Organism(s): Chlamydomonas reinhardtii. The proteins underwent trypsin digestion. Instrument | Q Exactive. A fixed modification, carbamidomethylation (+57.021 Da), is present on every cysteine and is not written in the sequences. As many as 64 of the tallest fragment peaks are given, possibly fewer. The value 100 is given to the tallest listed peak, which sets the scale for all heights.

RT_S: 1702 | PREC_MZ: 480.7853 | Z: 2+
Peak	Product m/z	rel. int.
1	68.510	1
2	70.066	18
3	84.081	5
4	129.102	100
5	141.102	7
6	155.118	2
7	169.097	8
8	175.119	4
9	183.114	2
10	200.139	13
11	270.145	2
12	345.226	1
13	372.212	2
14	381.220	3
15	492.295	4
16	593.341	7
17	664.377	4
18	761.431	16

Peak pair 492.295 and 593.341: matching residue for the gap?
Here the gap is 101.046, a match for threonine (T) with its residue mass of 101.048.

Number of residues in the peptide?
Peptide length = 9 residues.

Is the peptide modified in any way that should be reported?
No.

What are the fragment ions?
175.119 y1 +R, 345.226 y3 +VA, 492.295 y4 +F, 593.341 y5 +T, 664.377 y6 +A, 761.431 y7 +P, 381.220 y7^2, 200.139 b2 +AK, 372.212 y7-H2O^2, 183.114 b2-NH3, 270.145 PAT internal, 70.066 immonium P, 84.081 immonium K-NH3

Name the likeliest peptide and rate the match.
AKPATFVAR
Reliability: 99%

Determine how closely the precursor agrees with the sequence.
The computed m/z is 480.7849; the error is therefore +0.8 ppm.